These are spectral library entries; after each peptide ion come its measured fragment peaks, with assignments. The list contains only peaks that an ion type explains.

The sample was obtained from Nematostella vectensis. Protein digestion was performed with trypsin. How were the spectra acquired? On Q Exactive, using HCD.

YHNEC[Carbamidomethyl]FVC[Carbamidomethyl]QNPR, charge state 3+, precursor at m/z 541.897
120.081; 773 (imm(F))
133.043; 208 (imm(C(cam)))
136.076; 83 (imm(Y))
175.119; 142 (y1)
255.145; 89 (y2-NH3)
272.171; 207 (y2)
289.096; 59 (int. C[Carbamidomethyl]Q)
301.129; 160 (b2)
337.655; 81 (y5(2+))
369.186; 74 (y3-NH3)
386.215; 131 (y3)
415.171; 64 (b3)
497.250; 65 (y4-NH3)
514.273; 277 (y4)
544.211; 92 (b4)
657.279; 70 (y5-NH3)
674.303; 999 (y5)
704.243; 227 (b5)
773.372; 227 (y6)
823.312; 76 (a6)
851.313; 240 (b6)
950.380; 44 (b7)
Match confidence: very strong

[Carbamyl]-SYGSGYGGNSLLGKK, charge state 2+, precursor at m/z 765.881
129.102; 333 (y1-H2O)
130.086; 131 (y1-NH3)
136.076; 999 (imm(Y))
147.113; 286 (y1)
186.124; 130 (int. GK)
193.099; 38 (int. YG-CO)
221.093; 67 (int. YG)
259.105; 88 (int. GNS)
275.209; 40 (y2)
276.098; 282 (b2-H2O)
294.109; 128 (b2)
308.124; 162 (int. YGS)
332.230; 321 (y3)
351.130; 423 (b3)
445.313; 247 (y4)
477.174; 182 (b5-H2O)
518.797; 98 (y10(2+))
547.305; 120 (y11(2+))
558.399; 67 (y5)
590.821; 179 (y12(2+))
619.331; 331 (y13(2+))
700.862; 392 (y14(2+))
756.880; 95 (parent-H2O(2+))
757.373; 211 (parent-NH3(2+))
816.494; 184 (y8)
873.515; 726 (y9)
1036.584; 222 (y10)
1093.601; 328 (y11)
1180.636; 184 (y12)
1237.655; 272 (y13)
Match confidence: strong

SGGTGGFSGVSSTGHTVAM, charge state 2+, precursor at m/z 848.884
120.081; 487 (imm(F))
145.061; 240 (b2)
201.123; 129 (int. TV)
202.082; 420 (b3)
216.097; 188 (int. GGT)
221.095; 216 (y2)
239.114; 146 (int. HT)
285.120; 233 (b4-H2O)
302.151; 151 (y3-H2O)
342.140; 470 (b5-H2O)
349.152; 168 (int. GGFS)
399.162; 548 (b6-H2O)
546.232; 614 (b7-H2O)
680.307; 207 (b16-H2O(2+))
716.347; 174 (y7)
789.355; 140 (b10-H2O)
803.372; 394 (y8)
840.379; 153 (parent-NH3(2+))
872.392; 145 (y9-H2O)
890.405; 999 (y9)
989.469; 190 (y10)
1028.477; 187 (y11-H2O)
1046.496; 651 (y11)
1115.520; 164 (y12-H2O)
1133.526; 805 (y12)
1337.604; 167 (y14)
1394.632; 237 (y15)
Match confidence: very strong

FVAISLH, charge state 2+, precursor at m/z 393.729
72.081; 999 (imm(V))
86.097; 34 (imm(L/I))
110.072; 151 (imm(H))
120.081; 528 (imm(F))
156.077; 338 (y1)
185.129; 19 (int. AI)
219.149; 363 (a2)
247.144; 55 (b2)
254.149; 31 (int. AIS-H2O)
269.161; 49 (y2)
272.160; 38 (int. AIS)
356.192; 53 (y3)
469.278; 17 (y4)
540.314; 96 (y5)
Match confidence: very strong

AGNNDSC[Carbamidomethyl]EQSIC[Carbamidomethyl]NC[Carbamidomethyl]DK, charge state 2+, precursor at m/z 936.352
129.102; 142 (y1-H2O)
130.086; 48 (y1-NH3)
133.043; 50 (imm(C(cam)))
147.113; 51 (y1)
172.071; 49 (int. GN)
243.108; 54 (b3)
262.139; 161 (y2)
275.081; 71 (int. C[Carbamidomethyl]N)
290.081; 56 (int. C[Carbamidomethyl]E)
340.126; 40 (b4-NH3)
357.151; 83 (b4)
404.164; 54 (y3-H2O)
405.141; 41 (y3-NH3)
422.170; 259 (y3)
455.152; 218 (b5-NH3)
472.179; 74 (b5)
519.185; 73 (y4-NH3)
536.212; 485 (y4)
542.186; 73 (b6-NH3)
550.138; 148 (int. C[Carbamidomethyl]NC[Carbamidomethyl]D)
679.216; 189 (y5-NH3)
696.244; 999 (y5)
809.327; 304 (y6)
896.360; 630 (y7)
1007.385; 184 (y8-NH3)
1024.409; 186 (y8)
1153.468; 283 (y9)
1313.477; 280 (y10)
1383.488; 56 (y11-NH3)
1400.524; 265 (y11)
1515.534; 86 (y12)
Match confidence: very strong